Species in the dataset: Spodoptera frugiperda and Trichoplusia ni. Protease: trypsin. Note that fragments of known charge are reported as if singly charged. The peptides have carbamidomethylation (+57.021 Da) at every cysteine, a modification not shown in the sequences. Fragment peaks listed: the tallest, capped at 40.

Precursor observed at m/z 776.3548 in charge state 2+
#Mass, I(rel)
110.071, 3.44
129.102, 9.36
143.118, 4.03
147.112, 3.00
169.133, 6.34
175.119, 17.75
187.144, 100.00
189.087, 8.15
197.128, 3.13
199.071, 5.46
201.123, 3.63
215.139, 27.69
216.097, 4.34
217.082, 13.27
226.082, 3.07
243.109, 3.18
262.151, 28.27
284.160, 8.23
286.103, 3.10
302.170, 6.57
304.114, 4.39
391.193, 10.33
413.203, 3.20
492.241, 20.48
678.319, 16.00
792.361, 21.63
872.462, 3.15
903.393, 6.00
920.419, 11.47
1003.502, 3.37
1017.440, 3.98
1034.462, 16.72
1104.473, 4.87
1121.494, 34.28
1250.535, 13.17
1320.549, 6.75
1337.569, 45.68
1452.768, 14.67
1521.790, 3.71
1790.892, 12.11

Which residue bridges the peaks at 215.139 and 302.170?
The gap comes to 87.031. The residue that fits is serine (S), residue mass 87.032.

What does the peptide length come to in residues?
Number of residues: 13.

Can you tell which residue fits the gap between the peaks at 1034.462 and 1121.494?
They sit 87.032 apart, and that matches serine (S) (residue mass 87.032).

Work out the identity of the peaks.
[(175.119, "y1 +R"), (262.151, "y2 +S"), (391.193, "y3 +E"), (492.241, "y4 +T"), (678.319, "y5 +W"), (792.361, "y6 +N"), (920.419, "y7 +Q"), (1034.462, "y8 +N"), (1121.494, "y9 +S"), (1250.535, "y10 +E"), (1337.569, "y11 +S"), (215.139, "b2 +TL"), (302.170, "b3 +S"), (903.393, "y7-NH3"), (1017.440, "y8-NH3"), (1104.473, "y9-NH3"), (1320.549, "y11-NH3"), (197.128, "b2-H2O"), (284.160, "b3-H2O"), (413.203, "b4-H2O"), (187.144, "a2"), (189.087, "int SE-CO"), (199.071, "int SE-H2O"), (201.123, "int LS"), (217.082, "int SE"), (243.109, "int NQ"), (286.103, "int SES-H2O"), (304.114, "int SES")]

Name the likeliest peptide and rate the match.
TLSESNQNWTESR
Confidence: confident, 99%

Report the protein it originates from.
SFRICE_020470 (LOC118262469, A0A2H1W7U5, Spodoptera frugiperda), residues 189 to 201.

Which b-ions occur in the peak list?
b2 and b3.

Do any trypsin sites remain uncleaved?
No site was missed.

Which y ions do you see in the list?
y1, y2, y3, y4, y5, y6, y7, y8, y9, y10 and y11.